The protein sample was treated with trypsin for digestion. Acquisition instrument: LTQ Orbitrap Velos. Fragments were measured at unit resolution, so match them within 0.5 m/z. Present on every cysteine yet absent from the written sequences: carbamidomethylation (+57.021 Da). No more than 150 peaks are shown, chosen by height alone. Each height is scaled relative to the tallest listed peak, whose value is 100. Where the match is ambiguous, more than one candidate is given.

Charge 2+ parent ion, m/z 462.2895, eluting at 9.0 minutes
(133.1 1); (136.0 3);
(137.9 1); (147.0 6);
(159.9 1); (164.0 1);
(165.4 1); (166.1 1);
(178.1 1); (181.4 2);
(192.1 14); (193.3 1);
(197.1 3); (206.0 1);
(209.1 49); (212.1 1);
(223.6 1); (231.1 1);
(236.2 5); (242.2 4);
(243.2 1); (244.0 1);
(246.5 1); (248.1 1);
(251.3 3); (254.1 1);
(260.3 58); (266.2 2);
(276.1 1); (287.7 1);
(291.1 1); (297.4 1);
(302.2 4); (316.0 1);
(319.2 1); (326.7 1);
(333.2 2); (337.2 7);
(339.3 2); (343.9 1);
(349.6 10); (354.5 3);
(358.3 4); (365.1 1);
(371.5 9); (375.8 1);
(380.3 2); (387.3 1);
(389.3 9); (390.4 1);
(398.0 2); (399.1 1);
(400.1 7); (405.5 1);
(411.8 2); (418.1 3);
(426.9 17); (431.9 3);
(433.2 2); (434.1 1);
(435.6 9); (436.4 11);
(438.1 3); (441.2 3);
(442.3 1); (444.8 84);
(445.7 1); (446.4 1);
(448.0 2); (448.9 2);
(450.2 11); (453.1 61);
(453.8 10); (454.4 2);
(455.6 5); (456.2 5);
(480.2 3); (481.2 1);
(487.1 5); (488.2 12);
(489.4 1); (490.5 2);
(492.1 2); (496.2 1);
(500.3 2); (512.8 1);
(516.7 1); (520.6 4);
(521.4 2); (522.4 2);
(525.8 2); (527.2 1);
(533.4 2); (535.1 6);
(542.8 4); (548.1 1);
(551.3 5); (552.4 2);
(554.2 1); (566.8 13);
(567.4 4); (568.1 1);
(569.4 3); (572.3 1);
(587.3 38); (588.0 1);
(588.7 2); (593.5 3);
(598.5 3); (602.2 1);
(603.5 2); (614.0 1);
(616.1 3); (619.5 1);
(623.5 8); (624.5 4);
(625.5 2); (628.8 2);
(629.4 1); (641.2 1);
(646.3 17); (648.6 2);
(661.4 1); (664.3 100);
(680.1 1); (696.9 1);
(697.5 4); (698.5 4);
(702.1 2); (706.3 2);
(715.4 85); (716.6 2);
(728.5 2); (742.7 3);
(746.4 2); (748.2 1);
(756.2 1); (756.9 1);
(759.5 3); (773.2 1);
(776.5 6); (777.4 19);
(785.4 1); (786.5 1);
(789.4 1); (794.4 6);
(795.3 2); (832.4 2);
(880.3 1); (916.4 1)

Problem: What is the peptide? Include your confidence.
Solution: {"AHKVVEIK": "99%"}

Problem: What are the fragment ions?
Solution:
ion	m/z
b6	664.3
y6	715.4
p-H2O^2	453.1
y2	260.3
b2	209.1
y5	587.3
b7	777.4
y7^2	426.9
b6-H2O	646.3
y4	488.2
b4	436.4
y3	389.3
b3	337.2
b5	535.1
y1	147.0
y6-H2O	697.5
y2-H2O	242.2
y5-H2O	569.4
b7-H2O	759.5
y6+i	716.6
y3+i	390.4

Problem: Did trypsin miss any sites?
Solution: The missed-cleavage count is 1, with no cut after K3.

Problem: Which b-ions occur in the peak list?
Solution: b2, b3, b4, b5, b6 and b7.

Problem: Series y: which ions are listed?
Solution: y1, y2, y3, y4, y5, y6 and y7.